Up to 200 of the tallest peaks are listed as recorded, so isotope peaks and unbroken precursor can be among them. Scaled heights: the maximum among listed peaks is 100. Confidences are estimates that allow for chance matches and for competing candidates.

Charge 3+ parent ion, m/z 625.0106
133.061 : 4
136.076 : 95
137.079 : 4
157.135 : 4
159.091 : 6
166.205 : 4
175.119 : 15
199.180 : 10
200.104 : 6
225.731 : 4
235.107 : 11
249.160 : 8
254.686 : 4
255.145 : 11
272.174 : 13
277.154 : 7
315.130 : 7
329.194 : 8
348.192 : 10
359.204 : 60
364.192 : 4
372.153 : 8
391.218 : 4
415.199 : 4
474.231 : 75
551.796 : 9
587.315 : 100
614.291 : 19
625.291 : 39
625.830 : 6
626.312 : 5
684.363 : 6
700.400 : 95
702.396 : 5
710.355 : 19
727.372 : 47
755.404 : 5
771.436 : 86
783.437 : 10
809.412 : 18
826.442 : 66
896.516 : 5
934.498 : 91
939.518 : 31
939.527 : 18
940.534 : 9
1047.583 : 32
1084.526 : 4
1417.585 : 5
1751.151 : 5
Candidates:
1. AQDK(carb)QLVIYALLDSPR | 0.85
Modified residues: carbamylation on K4; Molecular formula: C83H137N23O26; Monoisotopic mass: 1872.0105 Da; Mass error: -0.3 ppm; Cleavages seen: 13 of 15; Protein match: Glucans biosynthesis protein G (opgG, Q9HUA5); Protein's organism: Pseudomonas aeruginosa; Order taken from the database: A1-Q2, K4-Q5
Interpreted peaks: 136.076 is Imm-Y; 137.079 is Imm-Y M+1; 175.119 is y1; 200.104 is b2; 235.107 is b4-NH3++; 249.160 is internal-IY-CO; 255.145 is y2-NH3; 272.174 is y2; 277.154 is internal-IY; 315.130 is b3; 348.192 is internal-IYA; 359.204 is y3; 364.192 is b6++; 474.231 is y4; 551.796 is b9++; 587.315 is y5; 614.291 is b5; 700.400 is y6; 727.372 is b6; 771.436 is y7; 809.412 is b7-NH3; 826.442 is b7; 934.498 is y8; 939.527 is b8; 940.534 is b8 M+1; 1047.583 is y9

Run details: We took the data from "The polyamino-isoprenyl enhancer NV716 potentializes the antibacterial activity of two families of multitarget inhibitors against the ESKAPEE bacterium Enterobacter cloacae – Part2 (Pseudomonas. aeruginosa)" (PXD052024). Organism: Pseudomonas aeruginosa BWHPSA046. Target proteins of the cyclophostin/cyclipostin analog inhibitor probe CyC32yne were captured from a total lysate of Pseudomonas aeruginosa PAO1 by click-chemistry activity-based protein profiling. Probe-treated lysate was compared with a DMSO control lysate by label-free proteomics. The sample: strain: PAO1; material: total cell lysate; extract: streptavidin enrichment of desthiobiotin-clicked proteins. Digestion enzyme: trypsin. Instrument used: Q Exactive Plus. These are deconvoluted peaks, so an ion of higher charge, the precursor included, can appear at its 1+ m/z.